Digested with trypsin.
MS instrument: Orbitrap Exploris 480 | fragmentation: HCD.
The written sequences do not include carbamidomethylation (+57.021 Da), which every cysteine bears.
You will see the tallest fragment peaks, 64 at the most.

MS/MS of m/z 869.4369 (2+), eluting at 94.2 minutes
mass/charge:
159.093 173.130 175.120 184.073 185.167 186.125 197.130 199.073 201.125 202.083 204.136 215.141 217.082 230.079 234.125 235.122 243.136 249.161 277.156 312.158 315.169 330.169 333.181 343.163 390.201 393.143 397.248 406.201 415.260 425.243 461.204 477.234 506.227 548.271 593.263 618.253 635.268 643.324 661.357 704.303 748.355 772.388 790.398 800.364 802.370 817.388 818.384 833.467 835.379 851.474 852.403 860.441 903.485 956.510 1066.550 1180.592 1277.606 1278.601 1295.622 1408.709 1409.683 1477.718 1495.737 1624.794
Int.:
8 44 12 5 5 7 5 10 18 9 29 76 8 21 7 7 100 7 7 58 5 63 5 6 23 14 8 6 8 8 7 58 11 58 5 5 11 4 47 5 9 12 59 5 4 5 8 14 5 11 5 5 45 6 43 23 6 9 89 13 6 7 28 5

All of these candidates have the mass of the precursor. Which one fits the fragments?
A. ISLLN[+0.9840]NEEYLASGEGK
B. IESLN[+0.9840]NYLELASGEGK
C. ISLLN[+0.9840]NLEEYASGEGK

B.

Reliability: confident
Peaks accounted for: [(173.13, "SL-CO internal"), (186.13, "y2-H2O"), (199.07, "ES-H2O internal"), (201.13, "SL internal"), (202.08, "N[+0.9840]N-CO internal"), (204.14, "y2"), (215.14, "a2"), (217.08, "ES internal"), (230.08, "N[+0.9840]N internal"), (243.14, "b2"), (249.16, "YL-CO internal"), (277.16, "YL internal"), (312.16, "b3-H2O"), (315.17, "y3-H2O"), (330.17, "b3"), (333.18, "y3"), (343.16, "LN[+0.9840]N internal"), (390.20, "y4"), (393.14, "N[+0.9840]NY internal"), (406.20, "YLE internal"), (425.24, "b4-H2O"), (477.23, "y5"), (506.23, "LN[+0.9840]NY internal"), (548.27, "y6"), (661.36, "y7"), (772.39, "y8-H2O"), (790.40, "y8"), (903.49, "y9"), (1066.55, "y10"), (1180.59, "y11"), (1277.61, "y12-H2O"), (1278.60, "y12-NH3"), (1295.62, "y12"), (1408.71, "y13"), (1477.72, "y14-H2O"), (1495.74, "y14"), (1624.79, "y15")]